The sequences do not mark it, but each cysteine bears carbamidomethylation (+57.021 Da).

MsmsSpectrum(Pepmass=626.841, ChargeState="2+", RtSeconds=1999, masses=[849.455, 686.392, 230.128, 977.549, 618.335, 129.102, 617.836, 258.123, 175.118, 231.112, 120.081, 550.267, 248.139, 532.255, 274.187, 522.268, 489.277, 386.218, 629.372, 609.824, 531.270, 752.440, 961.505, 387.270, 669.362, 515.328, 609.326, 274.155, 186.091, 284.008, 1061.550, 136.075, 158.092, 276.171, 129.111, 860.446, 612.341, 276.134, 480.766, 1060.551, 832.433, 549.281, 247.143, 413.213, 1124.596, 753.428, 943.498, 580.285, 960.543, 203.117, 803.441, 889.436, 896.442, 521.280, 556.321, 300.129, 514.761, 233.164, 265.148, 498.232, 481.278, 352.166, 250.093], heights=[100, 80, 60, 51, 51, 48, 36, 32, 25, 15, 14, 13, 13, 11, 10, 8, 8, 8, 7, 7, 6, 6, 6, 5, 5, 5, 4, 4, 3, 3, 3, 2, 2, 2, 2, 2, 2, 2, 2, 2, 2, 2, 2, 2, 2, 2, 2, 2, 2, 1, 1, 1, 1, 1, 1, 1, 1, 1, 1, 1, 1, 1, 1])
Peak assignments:
120.081  immonium F
129.111  immonium R
136.075  immonium Y
158.092  y1-NH3
175.118  y1
248.139  a2
258.123  b2-H2O
274.187  y2
276.134  b2
276.171  internal-FK
300.129  internal-GNQ
386.218  b3-H2O
387.270  y3
413.213  internal-GNQL
480.766  y8-NH3²⁺
489.277  y8²⁺
515.328  y4
531.270  b9-NH3²⁺
549.281  b4-H2O
550.267  b4-NH3
612.341  y5-NH3
617.836  parent-H2O²⁺
618.335  parent-H2O²⁺ M+1
629.372  y5
669.362  y6-NH3
686.392  y6
832.433  y7-NH3
849.455  y7
977.549  y8
1060.551  b9-H2O
1061.550  b9-H2O M+1
Candidate: QFKYGNQLVR
Confidence: very strong, 99%
PTMs: none
Calculated monoisotopic mass: 1251.6724 Da
Matched intensity: 71%
Protein: DNA replication licensing factor MCM7 (MCM7, P33993)
Residues: 30-39
Neutral mass: 1251.667 Da
Residues whose order the peaks leave open: Q1-F2

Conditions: Material from Homo sapiens was analysed. Cleavage enzyme: trypsin. Peptide fragmentation: HCD.